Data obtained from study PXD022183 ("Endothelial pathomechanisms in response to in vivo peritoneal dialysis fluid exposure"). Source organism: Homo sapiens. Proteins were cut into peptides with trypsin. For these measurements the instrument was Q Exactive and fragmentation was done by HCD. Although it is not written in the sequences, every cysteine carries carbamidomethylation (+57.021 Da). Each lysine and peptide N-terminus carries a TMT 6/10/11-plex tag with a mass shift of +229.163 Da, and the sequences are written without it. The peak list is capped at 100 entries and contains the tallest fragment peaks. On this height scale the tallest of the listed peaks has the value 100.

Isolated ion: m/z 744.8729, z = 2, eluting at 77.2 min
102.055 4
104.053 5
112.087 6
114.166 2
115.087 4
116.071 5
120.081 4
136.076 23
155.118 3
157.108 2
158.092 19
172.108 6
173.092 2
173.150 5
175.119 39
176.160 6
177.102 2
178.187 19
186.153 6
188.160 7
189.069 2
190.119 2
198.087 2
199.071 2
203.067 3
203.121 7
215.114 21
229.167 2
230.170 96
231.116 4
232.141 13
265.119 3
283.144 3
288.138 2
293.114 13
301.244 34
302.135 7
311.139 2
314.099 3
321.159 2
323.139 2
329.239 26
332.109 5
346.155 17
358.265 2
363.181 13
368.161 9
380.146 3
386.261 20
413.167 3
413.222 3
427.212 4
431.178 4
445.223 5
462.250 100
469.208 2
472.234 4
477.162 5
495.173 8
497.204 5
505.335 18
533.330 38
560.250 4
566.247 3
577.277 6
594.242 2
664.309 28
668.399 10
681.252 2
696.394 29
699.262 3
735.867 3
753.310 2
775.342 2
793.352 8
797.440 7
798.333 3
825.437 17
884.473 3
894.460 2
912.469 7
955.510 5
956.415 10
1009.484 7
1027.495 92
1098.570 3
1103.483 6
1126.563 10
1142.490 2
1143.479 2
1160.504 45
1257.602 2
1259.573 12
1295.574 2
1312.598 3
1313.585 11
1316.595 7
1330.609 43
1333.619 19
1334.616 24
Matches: {"VGFYESDVMGR": "99%"}
Monoisotopic mass: 1487.7282 Da | Mass error: +2.1 ppm | Share of listed intensity explained: 79% | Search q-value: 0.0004 | Source protein: Alpha-2-macroglobulin (A2M, P01023) | Measured neutral mass: 1487.731 Da | Residues whose order the peaks leave open: none
What each peak is: 175.119 y1, 232.141 y2, 363.181 y3, 462.250 y4, 577.277 y5, 664.309 y6, 793.352 y7, 956.415 y8, 1103.483 y9, 1160.504 y10, 329.239 b1, 386.261 b2, 533.330 b3, 696.394 b4, 825.437 b5, 912.469 b6, 1027.495 b7, 1126.563 b8, 1257.602 b9, 157.108 y1-18, 158.092 y1-17, 215.114 y2-17, 346.155 y3-17, 445.223 y4-17, 560.250 y5-17, 775.342 y7-18, 1142.490 y10-18, 1143.479 y10-17, 894.460 b6-18, 1009.484 b7-18, 301.244 a1, 358.265 a2, 505.335 a3, 668.399 a4, 797.440 a5, 884.473 a6, 1098.570 a8, 735.867 parent-18^2, 189.069 int. MG, 203.067 int. SD, 203.121 int. VM-28, 231.116 int. VM, 265.119 int. YE-28, 283.144 int. FY-28, 288.138 int. VMG, 293.114 int. YE, 302.135 int. SDV, 311.139 int. FY, 314.099 int. ESD-18, 332.109 int. ESD, 368.161 int. GFY, 380.146 int. YES, 431.178 int. ESDV, 495.173 int. YESD, 497.204 int. GFYE, 102.055 imm. E, 104.053 imm. M, 112.087 imm. R-17, 120.081 imm. F, 136.076 imm. Y, 230.170 intact tag